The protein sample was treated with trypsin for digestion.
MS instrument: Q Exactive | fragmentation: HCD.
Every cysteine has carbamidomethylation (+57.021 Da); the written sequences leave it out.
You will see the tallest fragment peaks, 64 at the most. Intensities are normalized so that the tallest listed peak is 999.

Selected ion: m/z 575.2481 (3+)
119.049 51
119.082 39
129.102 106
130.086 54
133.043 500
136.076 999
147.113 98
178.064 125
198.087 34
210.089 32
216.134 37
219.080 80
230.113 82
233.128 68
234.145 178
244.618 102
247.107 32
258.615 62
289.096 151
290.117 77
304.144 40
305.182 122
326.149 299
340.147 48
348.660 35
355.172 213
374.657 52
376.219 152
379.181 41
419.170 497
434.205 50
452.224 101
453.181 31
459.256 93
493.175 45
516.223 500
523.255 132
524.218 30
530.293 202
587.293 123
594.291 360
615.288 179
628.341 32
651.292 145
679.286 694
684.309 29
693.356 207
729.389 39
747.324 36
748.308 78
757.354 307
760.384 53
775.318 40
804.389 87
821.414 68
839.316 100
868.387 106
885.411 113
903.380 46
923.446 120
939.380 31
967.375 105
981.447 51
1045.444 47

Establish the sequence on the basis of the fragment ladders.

For precursor m/z 575.2481 and charge 3+: neutral mass 1722.722 Da.

For the y series, read from the C-terminus and start from water plus a proton (19.018):
y1 147.113: +128.095 = K
y2 234.145: +87.032 = S
y3 305.182: +71.037 = A
y4 376.219: +71.037 = A
y5 523.255: +147.036 = M(+15.99)
y6 594.291: +71.036 = A
y7 757.354: +163.063 = Y
y8 885.411: +128.057 = Q
y9 1045.444: +160.033 = C(+57.02)
From: last y ion; to: whole peptide (MH+); difference: 678.29 = a gap of unknown composition

b ions, from the N-terminus, starting at a proton (1.007):
b2 304.144: +303.137 = possibly M(+15.99) + R (order not shown)
b3 419.170: +115.026 = D
b4 516.223: +97.053 = P
b5 679.286: +163.063 = Y
b6 839.316: +160.030 = C(+57.02)
b7 967.375: +128.059 = Q

Result: [303.137]DPYCQYAM(+15.99)AASK, incomplete where a mass is shown.

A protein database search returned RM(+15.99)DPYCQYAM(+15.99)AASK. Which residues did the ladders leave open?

303.137: RM(+15.99), 303.137 by calculation
The whole peptide comes to 1722.716 Da, against 1722.722 measured.

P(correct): 0.99
Peak labels: 136.08: Imm-Y, 679.29: b5, 516.22: b4, 133.04: Imm-C(cam), 419.17: b3, 594.29: y6, 757.35: y7, 355.17: b3-CH4SO, 693.36: y7-CH4SO, 530.29: y6-CH4SO, 615.29: b5-CH4SO, 234.15: y2, 376.22: y4, 289.10: internal CQ, 651.29: a5, 523.26: y5, 305.18: y3, 885.41: y8, 129.10: y1-H2O, 868.39: y8-NH3, 967.38: b7, 452.22: b4-CH4SO, 839.32: b6, 147.11: y1, 459.26: y5-CH4SO, 230.11: internal AAS, 219.08: internal AM(+15.99), 290.12: internal AM(+15.99)A, 821.41: y8-CH4SO, 258.62: b4²⁺, 130.09: y1-NH3, 981.45: y9-CH4SO, 434.21: y8-H2O²⁺, 340.15: b5²⁺, 1045.44: y9, 903.38: b7-CH4SO, 379.18: y7²⁺, 775.32: b6-CH4SO, 304.14: b2, 216.13: y2-H2O, 210.09: b3²⁺, 939.38: a7, 453.18: internal YAM(+15.99)A